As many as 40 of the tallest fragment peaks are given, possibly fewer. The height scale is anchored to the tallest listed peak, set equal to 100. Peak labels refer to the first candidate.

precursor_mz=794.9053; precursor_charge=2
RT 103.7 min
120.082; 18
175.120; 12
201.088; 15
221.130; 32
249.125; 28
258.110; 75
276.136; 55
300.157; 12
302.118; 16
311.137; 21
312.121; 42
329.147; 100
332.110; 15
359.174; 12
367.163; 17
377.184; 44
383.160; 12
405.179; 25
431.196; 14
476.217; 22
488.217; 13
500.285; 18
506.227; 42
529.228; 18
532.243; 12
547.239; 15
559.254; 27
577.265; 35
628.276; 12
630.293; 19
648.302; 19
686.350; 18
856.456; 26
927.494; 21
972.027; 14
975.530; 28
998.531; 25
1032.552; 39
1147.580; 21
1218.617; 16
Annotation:
  175.120 y1
  300.157 b3
  975.530 y9
  1032.552 y10
  1147.580 y11
  1218.617 y12
Best hit: GEIAADGPPSLAATYR
ID confidence: high
Chemical formula: C69H109N19O24
Monoisotopic mass: 1587.7893 Da
Mass error: +4.3 ppm
Intensity explained: 13%
Bonds covered: 6 of 15
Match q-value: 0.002
From protein: Probable beta-lactamase family protein (RHE_CH01013, Q2KBG2)
Location: 300-315
Taxon: Rhizobium etli

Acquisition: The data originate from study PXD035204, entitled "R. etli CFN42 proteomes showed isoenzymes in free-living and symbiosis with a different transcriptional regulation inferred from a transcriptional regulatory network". The material is from Rhizobium etli CFN 42. Recorded for this sample: strain: CFN42; material: bacteroids from root nodules; setting: symbiosis with Phaseolus vulgaris; time: 18 days post-inoculation. Digestion protease: trypsin. The spectra come from LTQ, and fragmentation was by HCD.